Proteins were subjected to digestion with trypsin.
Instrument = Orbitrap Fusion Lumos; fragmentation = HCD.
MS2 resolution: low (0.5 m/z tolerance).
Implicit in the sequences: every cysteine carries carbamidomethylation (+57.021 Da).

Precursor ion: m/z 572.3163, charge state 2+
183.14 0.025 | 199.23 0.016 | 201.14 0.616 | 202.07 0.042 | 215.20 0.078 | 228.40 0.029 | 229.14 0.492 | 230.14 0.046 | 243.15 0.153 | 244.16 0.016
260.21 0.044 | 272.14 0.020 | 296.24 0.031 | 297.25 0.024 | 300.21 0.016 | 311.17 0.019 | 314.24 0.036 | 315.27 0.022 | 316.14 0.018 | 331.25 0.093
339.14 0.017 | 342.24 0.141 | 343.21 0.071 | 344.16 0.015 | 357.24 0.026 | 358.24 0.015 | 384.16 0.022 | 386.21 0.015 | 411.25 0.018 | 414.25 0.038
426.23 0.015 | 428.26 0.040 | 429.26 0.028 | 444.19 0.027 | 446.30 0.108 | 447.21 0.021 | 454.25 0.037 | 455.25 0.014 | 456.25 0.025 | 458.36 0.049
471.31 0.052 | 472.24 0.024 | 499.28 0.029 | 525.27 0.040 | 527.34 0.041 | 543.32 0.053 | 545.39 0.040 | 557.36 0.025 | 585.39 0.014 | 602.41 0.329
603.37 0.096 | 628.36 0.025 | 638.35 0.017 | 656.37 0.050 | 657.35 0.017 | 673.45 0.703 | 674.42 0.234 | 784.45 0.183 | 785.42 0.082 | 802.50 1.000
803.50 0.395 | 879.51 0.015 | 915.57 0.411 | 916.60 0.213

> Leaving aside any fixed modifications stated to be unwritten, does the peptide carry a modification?
None.

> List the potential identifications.
DLIEAGVDALK
Chance of being right: 99%

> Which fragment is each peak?
201.14 a2
229.14 b2
243.15 y2-NH3
260.21 y2
331.25 y3
342.24 b3
428.26 y4-H2O
446.30 y4
447.21 y4 M+1
458.36 y9++
471.31 b4
527.34 y5-H2O
545.39 y5
602.41 y6
603.37 y6 M+1
656.37 y7-NH3
657.35 y7-NH3 M+1
673.45 y7
674.42 y7 M+1
784.45 y8-H2O
785.42 y8-H2O M+1
802.50 y8
803.50 y8 M+1
915.57 y9
916.60 y9 M+1

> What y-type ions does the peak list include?
y2, y3, y4, y5, y6, y7, y8 and y9.

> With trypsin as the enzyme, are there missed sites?
No missed cleavages.

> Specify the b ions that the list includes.
b2, b3 and b4.

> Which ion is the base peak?
m/z 802.50 is labelled y8, which refers to the last 8 residues (EAGVDALK), charge 1+.